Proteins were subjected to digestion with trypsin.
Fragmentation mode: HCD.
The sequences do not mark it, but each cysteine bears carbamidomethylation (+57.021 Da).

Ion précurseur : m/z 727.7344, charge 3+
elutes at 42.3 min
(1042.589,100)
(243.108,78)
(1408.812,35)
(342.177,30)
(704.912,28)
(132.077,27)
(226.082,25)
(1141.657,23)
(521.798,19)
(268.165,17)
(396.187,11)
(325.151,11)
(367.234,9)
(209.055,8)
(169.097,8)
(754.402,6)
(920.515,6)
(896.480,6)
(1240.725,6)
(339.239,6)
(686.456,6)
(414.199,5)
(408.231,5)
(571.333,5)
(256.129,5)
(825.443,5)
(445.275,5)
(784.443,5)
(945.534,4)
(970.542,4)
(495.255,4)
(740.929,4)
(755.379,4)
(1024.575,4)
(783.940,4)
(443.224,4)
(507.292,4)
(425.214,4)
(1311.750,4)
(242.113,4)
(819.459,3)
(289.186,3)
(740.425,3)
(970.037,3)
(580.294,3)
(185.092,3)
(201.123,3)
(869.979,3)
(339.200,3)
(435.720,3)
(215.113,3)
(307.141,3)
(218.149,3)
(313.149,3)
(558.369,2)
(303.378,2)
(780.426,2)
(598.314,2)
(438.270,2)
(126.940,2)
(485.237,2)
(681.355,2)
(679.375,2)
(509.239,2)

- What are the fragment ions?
  218.149  y2
289.186  y3
445.275  y5
558.369  y6
686.456  y7
945.534  y10
1042.589  y11
521.798  y11^2
1141.657  y12
571.333  y12^2
1240.725  y13
1311.750  y14
1408.812  y15
704.912  y15^2
740.425  y16^2
783.940  y17^2
819.459  y18^2
869.979  y19^2
920.515  y20^2
970.037  y21^2
243.108  b2
342.177  b3
443.224  b4
201.123  y2-NH3
784.443  y8-NH3
1024.575  y11-H2O
226.082  b2-NH3
325.151  b3-NH3
425.214  b4-H2O
215.113  a2
169.097  internal AP
185.092  internal PS
242.113  internal PSG
256.129  internal SAP
268.165  internal PAV
339.200  internal APAV
367.234  internal PAVV
485.237  internal PSGDK
598.314  internal PSGDKI
740.929  y16^2 isotope
970.542  y21^2 isotope

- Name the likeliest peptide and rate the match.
  NQVTTASAPAVVPSGDKIGVAAK [0.99]

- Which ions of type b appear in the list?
  b2, b3 and b4.

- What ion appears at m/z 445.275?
  The peak at m/z 445.275 is the ion y5, which here means the last 5 residues (GVAAK), charge 1+.